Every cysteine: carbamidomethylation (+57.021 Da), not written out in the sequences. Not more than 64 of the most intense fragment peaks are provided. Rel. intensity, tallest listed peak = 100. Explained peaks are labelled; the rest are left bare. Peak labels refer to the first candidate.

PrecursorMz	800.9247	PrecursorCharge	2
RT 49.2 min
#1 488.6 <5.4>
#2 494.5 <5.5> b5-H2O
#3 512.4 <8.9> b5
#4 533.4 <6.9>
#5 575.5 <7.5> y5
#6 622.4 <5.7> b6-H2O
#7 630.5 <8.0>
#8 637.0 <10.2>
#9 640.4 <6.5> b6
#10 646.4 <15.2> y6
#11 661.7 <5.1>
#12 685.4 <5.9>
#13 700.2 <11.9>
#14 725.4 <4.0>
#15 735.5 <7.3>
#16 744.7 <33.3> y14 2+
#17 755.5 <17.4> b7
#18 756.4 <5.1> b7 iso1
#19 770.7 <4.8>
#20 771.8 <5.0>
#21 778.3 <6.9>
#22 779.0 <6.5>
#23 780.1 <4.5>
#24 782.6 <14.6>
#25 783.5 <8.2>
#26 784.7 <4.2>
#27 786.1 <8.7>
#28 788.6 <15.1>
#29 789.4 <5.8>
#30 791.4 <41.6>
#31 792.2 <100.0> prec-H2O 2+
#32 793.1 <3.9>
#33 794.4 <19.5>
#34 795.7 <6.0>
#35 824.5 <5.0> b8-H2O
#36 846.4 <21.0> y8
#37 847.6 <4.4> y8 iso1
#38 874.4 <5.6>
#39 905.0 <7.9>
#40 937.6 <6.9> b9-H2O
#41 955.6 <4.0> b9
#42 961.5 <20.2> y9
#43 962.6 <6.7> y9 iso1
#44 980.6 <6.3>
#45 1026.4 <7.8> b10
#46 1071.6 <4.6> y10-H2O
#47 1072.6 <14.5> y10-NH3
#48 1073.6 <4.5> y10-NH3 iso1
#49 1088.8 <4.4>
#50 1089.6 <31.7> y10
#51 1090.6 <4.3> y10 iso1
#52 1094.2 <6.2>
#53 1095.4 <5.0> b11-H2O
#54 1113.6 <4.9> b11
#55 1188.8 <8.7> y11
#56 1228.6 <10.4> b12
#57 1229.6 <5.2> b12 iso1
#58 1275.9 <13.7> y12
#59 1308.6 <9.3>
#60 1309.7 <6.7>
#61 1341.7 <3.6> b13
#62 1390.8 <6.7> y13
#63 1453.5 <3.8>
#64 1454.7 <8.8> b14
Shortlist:
#1 LPDSVQDSLASDLLK (99%)
Modified residues: none | Elemental formula: C69H117N17O26 | Matched intensity: 60% | Residues the ladder does not order: S8-L9

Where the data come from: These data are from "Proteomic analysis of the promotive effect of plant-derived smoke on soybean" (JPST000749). Sample details: organism: Glycine max (soybean). The proteins had been digested by trypsin. The spectra were recorded on LTQ Orbitrap. MS2 resolution: low (0.5 m/z tolerance).